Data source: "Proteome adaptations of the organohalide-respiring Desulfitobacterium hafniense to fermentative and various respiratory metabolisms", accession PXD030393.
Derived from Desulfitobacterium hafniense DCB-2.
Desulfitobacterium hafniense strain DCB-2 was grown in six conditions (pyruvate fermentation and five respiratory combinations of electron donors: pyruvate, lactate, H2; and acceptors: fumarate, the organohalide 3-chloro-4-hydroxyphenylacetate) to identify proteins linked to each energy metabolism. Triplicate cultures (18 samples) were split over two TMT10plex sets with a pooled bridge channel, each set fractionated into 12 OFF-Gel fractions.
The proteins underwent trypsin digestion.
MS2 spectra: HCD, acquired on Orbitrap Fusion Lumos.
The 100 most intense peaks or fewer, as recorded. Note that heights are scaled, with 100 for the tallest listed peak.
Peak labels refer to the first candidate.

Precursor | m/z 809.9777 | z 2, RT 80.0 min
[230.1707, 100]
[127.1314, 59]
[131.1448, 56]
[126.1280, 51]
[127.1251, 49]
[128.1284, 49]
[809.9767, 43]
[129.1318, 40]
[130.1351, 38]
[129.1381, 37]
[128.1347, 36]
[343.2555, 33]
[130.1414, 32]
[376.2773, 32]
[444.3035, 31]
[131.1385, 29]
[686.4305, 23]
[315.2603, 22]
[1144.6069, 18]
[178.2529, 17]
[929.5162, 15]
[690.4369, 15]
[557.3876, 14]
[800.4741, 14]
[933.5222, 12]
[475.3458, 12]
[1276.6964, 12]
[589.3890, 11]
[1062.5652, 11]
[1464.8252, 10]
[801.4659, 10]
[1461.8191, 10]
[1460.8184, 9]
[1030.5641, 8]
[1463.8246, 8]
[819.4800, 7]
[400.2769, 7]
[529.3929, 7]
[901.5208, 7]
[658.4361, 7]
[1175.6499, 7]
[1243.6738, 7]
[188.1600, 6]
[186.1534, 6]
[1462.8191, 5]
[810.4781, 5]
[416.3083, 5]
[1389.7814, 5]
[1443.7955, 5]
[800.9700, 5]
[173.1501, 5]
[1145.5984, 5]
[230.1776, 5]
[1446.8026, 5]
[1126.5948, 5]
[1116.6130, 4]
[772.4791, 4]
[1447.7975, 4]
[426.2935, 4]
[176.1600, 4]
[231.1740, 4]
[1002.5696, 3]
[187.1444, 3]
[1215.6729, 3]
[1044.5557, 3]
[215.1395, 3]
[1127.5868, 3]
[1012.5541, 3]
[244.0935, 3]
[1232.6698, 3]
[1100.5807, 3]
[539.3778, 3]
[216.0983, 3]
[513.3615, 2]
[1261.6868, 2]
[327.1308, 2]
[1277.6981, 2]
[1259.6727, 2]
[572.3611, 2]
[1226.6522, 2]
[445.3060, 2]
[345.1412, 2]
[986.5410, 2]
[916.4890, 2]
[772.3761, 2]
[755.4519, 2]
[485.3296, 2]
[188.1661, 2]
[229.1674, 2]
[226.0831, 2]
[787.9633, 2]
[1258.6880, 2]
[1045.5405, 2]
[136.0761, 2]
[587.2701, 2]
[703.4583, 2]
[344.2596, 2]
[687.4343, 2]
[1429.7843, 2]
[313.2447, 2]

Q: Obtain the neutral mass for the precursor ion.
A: With 1.00728 as the proton mass, (m/z − 1.00728) × 2 = 1617.941 Da.

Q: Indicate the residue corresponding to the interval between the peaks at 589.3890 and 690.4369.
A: The gap amounts to 101.0479; the matching residue is threonine (T) at residue mass 101.0477.

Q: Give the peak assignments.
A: tag reporter at 126.1280, tag reporter at 127.1251, tag reporter at 127.1314, tag reporter at 128.1284, tag reporter at 128.1347, tag reporter at 129.1318, tag reporter at 129.1381, tag reporter at 130.1351, tag reporter at 130.1414, tag reporter at 131.1385, tag reporter at 131.1448, internal TL-28 at 187.1444, internal TL at 215.1395, internal TN at 216.0983, internal EN-18 at 226.0831, intact tag at 230.1707, intact tag+i at 231.1740, internal EN at 244.0935, a1 at 315.2603, internal NET-18 at 327.1308, b1 at 343.2555, b1+i at 344.2596, internal NET at 345.1412, y1 at 376.2773, a2 at 416.3083, b2-18 at 426.2935, b2 at 444.3035, b2+i at 445.3060, y2 at 475.3458, a3 at 529.3929, b3-18 at 539.3778, b3 at 557.3876, y3-17 at 572.3611, y3 at 589.3890, a4 at 658.4361, b4 at 686.4305, b4+i at 687.4343, y4 at 690.4369, a5 at 772.4791, b5 at 800.4741, precursor-17^2 at 801.4659, precursor^2 at 809.9767, precursor^2+i at 810.4781, y5 at 819.4800, a6 at 901.5208, y6-17 at 916.4890, b6 at 929.5162, y6 at 933.5222, a7 at 1002.5696, b7-18 at 1012.5541, b7 at 1030.5641, y7-18 at 1044.5557, y7-17 at 1045.5405, y7 at 1062.5652, a8 at 1116.6130, b8-18 at 1126.5948, b8 at 1144.6069, y8 at 1175.6499, b9-17 at 1226.6522, b9 at 1243.6738, y9-18 at 1258.6880, y9-17 at 1259.6727, y9 at 1276.6964, y9+i at 1277.6981

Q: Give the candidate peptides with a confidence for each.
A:
- (tmt)-LTLENETNVK(tmt) - secure, 99%

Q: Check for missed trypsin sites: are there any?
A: None were missed.

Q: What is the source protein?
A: Uncharacterized protein (Dhaf_4507, B8FWL0), residues 84 to 93.

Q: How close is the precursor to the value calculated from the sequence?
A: The computed m/z is 809.9744; the error is therefore +4.0 ppm.

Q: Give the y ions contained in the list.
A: y1, y2, y3, y4, y5, y6, y7, y8 and y9.